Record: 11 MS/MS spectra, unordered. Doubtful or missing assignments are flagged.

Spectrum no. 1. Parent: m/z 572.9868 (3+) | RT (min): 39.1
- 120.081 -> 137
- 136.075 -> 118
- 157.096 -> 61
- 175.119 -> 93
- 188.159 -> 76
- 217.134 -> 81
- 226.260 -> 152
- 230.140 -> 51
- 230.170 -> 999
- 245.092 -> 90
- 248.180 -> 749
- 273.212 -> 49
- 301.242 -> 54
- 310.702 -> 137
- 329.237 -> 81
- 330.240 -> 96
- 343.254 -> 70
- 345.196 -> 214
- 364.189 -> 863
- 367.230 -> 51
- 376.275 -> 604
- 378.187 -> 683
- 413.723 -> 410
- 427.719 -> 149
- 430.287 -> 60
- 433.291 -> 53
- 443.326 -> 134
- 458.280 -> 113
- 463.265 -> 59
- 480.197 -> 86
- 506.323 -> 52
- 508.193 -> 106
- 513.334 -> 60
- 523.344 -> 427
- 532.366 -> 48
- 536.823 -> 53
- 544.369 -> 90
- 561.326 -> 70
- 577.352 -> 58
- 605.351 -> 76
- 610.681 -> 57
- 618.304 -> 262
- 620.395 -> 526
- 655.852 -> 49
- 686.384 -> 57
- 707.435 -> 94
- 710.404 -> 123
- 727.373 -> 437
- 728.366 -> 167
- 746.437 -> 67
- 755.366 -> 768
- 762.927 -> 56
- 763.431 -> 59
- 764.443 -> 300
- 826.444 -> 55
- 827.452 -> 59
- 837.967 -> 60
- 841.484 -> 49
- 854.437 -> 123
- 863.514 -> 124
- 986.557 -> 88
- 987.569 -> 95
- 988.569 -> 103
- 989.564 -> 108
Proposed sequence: [TMT6plex]-FN[Ammonia-loss]GSHVVGSPFK[TMT6plex] - medium
Annotation: y1+ 376.275; y2+ 523.344; y3+ 620.395; y3++ 310.702; y4+ 707.435; y5+ 764.443; y6+ 863.514; b4+ 618.304; b5+ 755.366; b5++ 378.187; b6+ 854.437; b6++ 427.719; y2-NH3+ 506.323; y5-H2O+ 746.437; a5+ 727.373; a6+ 826.444; Imm-F 120.081; intact tag 230.170

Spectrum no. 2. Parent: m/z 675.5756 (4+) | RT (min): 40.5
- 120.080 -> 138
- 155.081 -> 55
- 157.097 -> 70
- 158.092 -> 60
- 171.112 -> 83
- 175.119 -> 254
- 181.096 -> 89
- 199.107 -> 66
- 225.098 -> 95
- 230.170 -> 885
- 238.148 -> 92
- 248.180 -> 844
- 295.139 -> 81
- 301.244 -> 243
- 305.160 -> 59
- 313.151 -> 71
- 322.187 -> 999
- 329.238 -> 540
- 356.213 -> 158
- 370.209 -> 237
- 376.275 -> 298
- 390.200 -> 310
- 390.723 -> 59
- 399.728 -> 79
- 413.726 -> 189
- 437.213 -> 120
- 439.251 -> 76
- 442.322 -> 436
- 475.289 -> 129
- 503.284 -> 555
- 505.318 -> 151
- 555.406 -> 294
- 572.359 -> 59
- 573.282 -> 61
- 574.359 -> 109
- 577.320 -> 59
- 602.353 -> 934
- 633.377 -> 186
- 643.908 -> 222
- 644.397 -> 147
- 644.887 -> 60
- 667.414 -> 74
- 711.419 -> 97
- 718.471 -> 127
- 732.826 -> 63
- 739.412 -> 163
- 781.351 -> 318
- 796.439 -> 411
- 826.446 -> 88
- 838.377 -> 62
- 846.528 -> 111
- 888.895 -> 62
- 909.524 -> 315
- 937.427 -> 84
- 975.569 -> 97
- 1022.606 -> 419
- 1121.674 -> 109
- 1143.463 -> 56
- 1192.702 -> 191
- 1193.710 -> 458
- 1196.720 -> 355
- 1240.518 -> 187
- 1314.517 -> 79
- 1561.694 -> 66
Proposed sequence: [TMT6plex]-C[Carbamidomethyl]IVHSPTNPGFMTC[Carbamidomethyl]SDDFRAR selected as M+2 - low
Annotation: y1+ 175.119; b1+ 390.200; b2+ 503.284; b3+ 602.353; b4+ 739.412; b4++ 370.209; b5+ 826.446; b5++ 413.726; y1-NH3+ 158.092; y10-H2O+ 1240.518; a2+ 475.289; a3+ 574.359; a4+ 711.419; int. PTN-H2O 295.139; int. PTN 313.151; Imm-F 120.080; intact tag 230.170

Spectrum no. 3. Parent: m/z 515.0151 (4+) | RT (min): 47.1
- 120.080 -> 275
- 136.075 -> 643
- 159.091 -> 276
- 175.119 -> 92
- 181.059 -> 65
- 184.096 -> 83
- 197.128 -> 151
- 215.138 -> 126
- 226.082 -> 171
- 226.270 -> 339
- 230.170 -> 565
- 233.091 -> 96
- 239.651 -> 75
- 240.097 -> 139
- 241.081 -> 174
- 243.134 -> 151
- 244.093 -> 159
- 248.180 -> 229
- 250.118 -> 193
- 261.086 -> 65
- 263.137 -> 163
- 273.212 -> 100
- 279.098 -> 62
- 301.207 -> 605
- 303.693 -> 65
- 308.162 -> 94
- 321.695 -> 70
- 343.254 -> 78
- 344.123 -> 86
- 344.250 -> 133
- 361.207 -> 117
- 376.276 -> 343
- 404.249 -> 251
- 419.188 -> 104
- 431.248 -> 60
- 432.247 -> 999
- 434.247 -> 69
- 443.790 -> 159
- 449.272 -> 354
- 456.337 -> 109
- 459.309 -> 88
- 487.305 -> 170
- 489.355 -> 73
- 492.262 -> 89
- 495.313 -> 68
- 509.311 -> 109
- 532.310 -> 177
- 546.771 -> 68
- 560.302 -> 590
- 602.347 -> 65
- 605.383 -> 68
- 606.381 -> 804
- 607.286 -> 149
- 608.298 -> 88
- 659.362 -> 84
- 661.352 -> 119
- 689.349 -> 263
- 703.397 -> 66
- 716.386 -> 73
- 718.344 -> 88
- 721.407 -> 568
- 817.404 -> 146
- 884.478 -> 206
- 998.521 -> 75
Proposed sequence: [TMT6plex]-AMQEQLENYDFT[Dehydrated]K[TMT6plex] - fairly high
Annotation: y1+ 376.276; y2+ 459.309; y3+ 606.381; y3++ 303.693; y4+ 721.407; y4++ 361.207; y5+ 884.478; y6+ 998.521; b1+ 301.207; b2+ 432.247; b3+ 560.302; b4+ 689.349; b5+ 817.404; y4-H2O+ 703.397; a1+ 273.212; a2+ 404.249; a3+ 532.310; a4+ 661.352; int. LE-CO 215.138; int. EN-H2O 226.082; int. LE 243.134; int. EN 244.093; int. YD 279.098; Imm-F 120.080; Imm-Y 136.075; intact tag 230.170

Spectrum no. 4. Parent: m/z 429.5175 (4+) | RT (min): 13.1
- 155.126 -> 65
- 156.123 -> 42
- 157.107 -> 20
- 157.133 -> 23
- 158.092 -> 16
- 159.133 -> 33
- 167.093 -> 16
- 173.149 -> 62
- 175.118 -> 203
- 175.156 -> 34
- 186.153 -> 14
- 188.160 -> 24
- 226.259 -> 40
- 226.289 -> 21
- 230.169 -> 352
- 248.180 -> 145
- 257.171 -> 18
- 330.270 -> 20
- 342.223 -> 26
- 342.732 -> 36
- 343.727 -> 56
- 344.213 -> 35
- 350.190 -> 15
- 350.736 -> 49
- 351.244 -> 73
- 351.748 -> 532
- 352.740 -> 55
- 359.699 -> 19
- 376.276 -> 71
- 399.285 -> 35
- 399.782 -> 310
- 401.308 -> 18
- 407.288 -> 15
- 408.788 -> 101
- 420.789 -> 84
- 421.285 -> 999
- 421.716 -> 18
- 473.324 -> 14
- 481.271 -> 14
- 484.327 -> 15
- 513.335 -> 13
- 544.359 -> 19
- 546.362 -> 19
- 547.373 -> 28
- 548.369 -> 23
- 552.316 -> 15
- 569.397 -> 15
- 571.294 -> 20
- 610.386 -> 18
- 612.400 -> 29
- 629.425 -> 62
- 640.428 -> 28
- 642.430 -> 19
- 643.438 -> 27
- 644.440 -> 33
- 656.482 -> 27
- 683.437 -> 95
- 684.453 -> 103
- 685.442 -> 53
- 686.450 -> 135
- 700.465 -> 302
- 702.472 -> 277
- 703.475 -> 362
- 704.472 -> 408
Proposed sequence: [TMT6plex]-NHAGHK[TMT6plex]PHK[TMT6plex] selected as M+2 - medium
Annotation: y1+ 376.276; y2+ 513.335; y2++ 257.171; y3+ 610.386; y4++ 484.327; b1+ 344.213; b2+ 481.271; intact tag 230.169

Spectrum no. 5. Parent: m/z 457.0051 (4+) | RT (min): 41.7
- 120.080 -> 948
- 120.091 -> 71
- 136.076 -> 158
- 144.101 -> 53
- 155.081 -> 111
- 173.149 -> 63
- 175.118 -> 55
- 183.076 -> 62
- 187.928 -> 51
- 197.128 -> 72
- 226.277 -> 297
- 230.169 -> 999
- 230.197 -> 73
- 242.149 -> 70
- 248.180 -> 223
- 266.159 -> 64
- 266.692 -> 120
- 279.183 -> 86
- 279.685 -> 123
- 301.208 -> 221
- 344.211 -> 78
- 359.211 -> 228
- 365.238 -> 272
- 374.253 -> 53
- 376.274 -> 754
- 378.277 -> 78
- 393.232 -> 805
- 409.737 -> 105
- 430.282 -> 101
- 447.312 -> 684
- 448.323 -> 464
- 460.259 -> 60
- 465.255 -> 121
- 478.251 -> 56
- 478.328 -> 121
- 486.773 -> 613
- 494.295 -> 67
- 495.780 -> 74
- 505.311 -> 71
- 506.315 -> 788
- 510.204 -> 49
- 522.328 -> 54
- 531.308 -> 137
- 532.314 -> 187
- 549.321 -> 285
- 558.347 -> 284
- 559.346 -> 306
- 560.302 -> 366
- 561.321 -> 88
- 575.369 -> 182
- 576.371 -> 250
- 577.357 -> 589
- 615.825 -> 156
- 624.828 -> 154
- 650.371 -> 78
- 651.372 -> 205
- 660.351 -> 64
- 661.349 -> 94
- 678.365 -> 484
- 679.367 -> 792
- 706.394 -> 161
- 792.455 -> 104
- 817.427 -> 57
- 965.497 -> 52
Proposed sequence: none found

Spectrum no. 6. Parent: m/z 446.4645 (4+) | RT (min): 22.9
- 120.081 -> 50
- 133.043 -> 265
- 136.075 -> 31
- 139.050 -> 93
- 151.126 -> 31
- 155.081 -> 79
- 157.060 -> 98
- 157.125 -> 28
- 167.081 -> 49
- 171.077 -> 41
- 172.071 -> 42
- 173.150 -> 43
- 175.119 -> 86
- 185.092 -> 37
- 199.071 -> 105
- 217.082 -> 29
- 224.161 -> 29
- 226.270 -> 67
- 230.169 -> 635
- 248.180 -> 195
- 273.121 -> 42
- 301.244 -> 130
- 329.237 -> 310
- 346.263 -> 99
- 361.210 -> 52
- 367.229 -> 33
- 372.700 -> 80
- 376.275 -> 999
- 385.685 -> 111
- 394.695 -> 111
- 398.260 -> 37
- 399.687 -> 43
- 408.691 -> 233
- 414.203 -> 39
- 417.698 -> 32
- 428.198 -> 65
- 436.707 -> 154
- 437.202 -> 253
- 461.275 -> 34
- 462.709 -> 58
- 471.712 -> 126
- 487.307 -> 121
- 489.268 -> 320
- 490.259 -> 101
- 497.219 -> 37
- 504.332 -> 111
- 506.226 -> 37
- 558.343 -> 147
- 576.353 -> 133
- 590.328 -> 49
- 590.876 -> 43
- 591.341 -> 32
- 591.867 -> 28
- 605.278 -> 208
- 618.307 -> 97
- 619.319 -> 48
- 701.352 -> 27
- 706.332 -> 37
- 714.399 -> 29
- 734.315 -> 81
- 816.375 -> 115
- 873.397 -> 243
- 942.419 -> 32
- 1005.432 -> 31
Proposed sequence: [TMT6plex]-VC[Carbamidomethyl]ET[Dehydrated]DGC[Carbamidomethyl]SSEAK[TMT6plex] - low; or [TMT6plex]-VC[Carbamidomethyl]ETD[Dehydrated]GC[Carbamidomethyl]SSEAK[TMT6plex] - very low
Localization is not certain.
Annotation, assuming the first: y1+ 376.275; y2++ 224.161; y3+ 576.353; b1+ 329.237; b2+ 489.268; b3+ 618.307; b4+ 701.352; b5+ 816.375; b6+ 873.397; y3-H2O+ 558.343; a1+ 301.244; a2+ 461.275; Imm-C(cam) 133.043; intact tag 230.169

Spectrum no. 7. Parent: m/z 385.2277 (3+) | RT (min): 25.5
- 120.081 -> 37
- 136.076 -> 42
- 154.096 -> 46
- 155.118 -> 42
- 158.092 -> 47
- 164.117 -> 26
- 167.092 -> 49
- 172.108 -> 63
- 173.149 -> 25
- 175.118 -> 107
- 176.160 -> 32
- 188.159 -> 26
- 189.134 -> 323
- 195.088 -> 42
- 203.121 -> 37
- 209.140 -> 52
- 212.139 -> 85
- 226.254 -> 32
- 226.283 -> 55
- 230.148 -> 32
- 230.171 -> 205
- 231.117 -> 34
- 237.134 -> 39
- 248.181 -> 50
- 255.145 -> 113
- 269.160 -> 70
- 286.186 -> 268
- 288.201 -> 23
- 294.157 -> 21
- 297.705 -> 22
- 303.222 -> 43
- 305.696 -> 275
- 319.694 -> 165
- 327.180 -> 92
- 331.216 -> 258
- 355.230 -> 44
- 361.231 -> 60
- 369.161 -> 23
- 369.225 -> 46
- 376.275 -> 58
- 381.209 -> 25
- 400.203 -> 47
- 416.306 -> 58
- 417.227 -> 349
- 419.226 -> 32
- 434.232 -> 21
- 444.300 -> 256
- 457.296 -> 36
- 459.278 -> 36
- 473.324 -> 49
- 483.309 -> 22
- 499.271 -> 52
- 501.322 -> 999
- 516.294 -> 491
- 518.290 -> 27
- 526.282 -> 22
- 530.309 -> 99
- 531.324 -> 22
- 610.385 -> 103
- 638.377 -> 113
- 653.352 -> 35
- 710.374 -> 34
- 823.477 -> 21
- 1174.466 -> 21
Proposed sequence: [TMT6plex]-TLGHVMPR[Methyl] - fairly high
Annotation: y1+ 189.134; y2+ 286.186; y3+ 417.227; y4+ 516.294; y5+ 653.352; y5++ 327.180; y6+ 710.374; b1+ 331.216; b2+ 444.300; b3+ 501.322; b4+ 638.377; b4++ 319.694; b5++ 369.225; y1-NH3+ 172.108; y2-NH3+ 269.160; y3-NH3+ 400.203; y4-NH3+ 499.271; b3-H2O+ 483.309; a1+ 303.222; a2+ 416.306; a3+ 473.324; a4+ 610.385; int. GH-CO 167.092; int. GH 195.088; int. VM-CO 203.121; int. HV-CO 209.140; int. VM 231.117; int. HV 237.134; int. GHV 294.157; intact tag 230.171

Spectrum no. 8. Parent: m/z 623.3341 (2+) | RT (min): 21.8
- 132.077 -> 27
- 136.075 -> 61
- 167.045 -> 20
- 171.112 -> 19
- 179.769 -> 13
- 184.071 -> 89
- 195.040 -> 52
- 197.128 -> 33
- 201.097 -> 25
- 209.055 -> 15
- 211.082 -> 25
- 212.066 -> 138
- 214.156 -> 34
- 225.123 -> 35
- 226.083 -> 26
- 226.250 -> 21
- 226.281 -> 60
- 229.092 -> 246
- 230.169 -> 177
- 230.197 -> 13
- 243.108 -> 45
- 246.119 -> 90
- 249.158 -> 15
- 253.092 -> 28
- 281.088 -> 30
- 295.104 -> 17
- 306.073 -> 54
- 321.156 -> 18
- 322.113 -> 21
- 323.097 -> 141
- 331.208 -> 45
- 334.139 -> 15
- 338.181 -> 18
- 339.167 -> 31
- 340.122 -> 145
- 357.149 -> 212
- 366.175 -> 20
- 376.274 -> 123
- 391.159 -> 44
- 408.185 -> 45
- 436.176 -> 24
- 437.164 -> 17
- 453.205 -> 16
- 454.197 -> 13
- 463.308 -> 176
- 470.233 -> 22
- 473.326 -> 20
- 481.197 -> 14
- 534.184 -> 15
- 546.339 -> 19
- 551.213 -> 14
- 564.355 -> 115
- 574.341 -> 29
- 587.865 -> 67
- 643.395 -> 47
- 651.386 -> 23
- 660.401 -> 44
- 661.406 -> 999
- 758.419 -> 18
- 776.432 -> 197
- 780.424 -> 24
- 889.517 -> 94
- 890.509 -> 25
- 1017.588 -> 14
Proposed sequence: NNQLDPTSK[TMT6plex] - high
Annotation: y1+ 376.274; y2+ 463.308; y3+ 564.355; y4+ 661.406; y4++ 331.208; y5+ 776.432; y6+ 889.517; b2+ 229.092; b3+ 357.149; b4+ 470.233; y3-H2O+ 546.339; y4-H2O+ 643.395; y5-H2O+ 758.419; b2-H2O+ 211.082; b2-NH3+ 212.066; b3-NH3+ 340.122; b4-NH3+ 453.205; a2+ 201.097; int. NQ 243.108; intact tag 230.169

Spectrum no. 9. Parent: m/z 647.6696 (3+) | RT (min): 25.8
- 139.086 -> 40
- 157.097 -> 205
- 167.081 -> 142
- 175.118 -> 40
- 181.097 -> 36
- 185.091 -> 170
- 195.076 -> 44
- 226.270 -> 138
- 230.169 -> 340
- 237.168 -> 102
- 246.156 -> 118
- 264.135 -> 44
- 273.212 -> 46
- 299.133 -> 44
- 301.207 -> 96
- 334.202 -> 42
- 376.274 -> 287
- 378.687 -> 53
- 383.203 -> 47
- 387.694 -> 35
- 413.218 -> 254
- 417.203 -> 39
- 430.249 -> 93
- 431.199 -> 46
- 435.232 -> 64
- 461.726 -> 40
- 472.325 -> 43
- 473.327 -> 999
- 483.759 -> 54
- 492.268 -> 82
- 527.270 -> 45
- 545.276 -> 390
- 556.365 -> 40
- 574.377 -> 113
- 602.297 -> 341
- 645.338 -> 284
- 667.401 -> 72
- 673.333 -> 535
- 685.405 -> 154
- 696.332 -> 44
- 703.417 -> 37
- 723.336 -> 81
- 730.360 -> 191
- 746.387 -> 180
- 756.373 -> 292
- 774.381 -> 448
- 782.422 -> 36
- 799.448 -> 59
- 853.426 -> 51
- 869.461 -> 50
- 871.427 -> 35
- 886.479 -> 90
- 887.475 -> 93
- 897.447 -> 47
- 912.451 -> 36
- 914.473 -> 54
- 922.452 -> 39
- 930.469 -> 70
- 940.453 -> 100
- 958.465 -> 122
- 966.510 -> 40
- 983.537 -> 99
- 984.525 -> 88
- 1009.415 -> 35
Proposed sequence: unidentified

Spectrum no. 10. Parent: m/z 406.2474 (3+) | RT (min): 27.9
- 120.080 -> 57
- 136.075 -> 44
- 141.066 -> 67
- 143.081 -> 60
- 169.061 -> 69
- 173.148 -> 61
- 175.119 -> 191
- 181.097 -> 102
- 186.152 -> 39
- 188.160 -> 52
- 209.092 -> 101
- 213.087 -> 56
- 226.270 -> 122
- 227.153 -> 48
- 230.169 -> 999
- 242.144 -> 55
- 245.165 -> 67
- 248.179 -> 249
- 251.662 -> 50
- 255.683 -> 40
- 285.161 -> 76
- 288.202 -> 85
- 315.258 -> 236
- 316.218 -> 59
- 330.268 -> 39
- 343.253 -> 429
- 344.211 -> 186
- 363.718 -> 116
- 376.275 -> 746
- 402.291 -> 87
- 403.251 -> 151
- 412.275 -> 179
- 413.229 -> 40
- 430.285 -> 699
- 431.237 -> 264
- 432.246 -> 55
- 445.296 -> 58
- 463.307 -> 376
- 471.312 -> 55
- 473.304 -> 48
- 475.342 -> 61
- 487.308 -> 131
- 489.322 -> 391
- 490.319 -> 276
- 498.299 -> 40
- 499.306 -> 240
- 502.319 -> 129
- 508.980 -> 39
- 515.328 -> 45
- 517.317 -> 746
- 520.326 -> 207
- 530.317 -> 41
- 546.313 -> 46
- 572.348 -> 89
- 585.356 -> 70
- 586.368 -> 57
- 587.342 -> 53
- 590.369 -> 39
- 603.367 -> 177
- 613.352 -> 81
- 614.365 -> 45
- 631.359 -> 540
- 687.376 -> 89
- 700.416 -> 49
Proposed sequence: not identified

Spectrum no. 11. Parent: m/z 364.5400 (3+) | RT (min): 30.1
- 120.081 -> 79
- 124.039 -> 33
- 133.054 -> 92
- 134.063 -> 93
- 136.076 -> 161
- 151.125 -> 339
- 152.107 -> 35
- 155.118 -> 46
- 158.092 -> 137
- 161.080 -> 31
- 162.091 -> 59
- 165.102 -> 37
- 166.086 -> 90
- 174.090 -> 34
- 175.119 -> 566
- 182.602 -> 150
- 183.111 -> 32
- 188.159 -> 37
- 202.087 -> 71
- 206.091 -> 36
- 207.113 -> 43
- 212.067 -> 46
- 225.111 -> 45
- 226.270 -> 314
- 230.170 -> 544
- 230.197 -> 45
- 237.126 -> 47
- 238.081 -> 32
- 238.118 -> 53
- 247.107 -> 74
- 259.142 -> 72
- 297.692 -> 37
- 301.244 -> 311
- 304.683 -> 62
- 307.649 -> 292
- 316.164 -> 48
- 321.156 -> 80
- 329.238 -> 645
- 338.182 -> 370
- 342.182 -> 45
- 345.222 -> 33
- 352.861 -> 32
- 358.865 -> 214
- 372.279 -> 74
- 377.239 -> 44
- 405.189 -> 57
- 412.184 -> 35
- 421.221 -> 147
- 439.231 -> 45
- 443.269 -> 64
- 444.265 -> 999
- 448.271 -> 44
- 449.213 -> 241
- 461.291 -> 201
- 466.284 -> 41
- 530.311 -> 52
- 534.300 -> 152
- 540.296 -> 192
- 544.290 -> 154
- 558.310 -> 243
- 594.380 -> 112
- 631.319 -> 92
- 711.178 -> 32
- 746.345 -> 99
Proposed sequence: [TMT6plex]-VDNLT[Dehydrated]YR - fairly high
Annotation: y1+ 175.119; y2+ 338.182; y3+ 421.221; y4+ 534.300; b1+ 329.238; b2+ 444.265; b3+ 558.310; y1-NH3+ 158.092; y2-NH3+ 321.156; y2-NH3++ 161.080; y4-NH3++ 259.142; y5-NH3+ 631.319; y5-NH3++ 316.164; y6-NH3+ 746.345; b3-H2O+ 540.296; a1+ 301.244; a3+ 530.311; precursor-NH3+++ 358.865; int. T[Dehydrated]Y 247.107; Imm-Y 136.076; intact tag 230.170

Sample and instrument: The sample comes from Homo sapiens. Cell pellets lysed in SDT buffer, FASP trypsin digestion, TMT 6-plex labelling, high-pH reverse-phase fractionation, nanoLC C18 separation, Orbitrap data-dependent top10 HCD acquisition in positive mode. Experimental condition: strain: SaOS-2; material: osteosarcoma cells; tmt mix: MST4 overexpression and empty vector control, three replicates each. The proteins were cleaved with trypsin. How were the spectra acquired? On Orbitrap Fusion, using HCD.